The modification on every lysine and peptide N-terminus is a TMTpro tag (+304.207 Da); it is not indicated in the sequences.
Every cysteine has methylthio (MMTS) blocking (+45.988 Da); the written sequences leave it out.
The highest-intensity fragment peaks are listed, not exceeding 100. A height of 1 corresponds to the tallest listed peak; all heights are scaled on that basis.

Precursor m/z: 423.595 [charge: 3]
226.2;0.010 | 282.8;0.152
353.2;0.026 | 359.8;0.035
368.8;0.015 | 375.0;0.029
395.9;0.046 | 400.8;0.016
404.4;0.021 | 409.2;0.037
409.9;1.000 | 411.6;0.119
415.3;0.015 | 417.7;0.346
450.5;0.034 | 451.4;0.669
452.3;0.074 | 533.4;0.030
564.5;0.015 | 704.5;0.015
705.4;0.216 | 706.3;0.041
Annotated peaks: 282.8 -> y4++; 353.2 -> b4++; 395.9 -> y6-H2O++; 409.9 -> b5++; 417.7 -> precursor-H2O+++; 451.4 -> y3+; 452.3 -> y3+ isotope; 564.5 -> y4+; 705.4 -> b4+; 706.3 -> b4+ isotope
Leading candidate: GVFPLLYR (0.75)

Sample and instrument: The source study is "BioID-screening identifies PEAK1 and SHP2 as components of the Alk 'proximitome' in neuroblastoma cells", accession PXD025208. Material from Homo sapiens was analysed. Recorded for this sample: strain: neuroblastoma cell line expressing inducible ALK-BirA*; material: cells; extract: streptavidin pull-down of biotinylated proteins. Digestion of the proteins employed trypsin. Fragmentation by CID; spectra measured on Orbitrap Fusion Lumos. Fragment masses are of low resolution, good to about 0.5 m/z.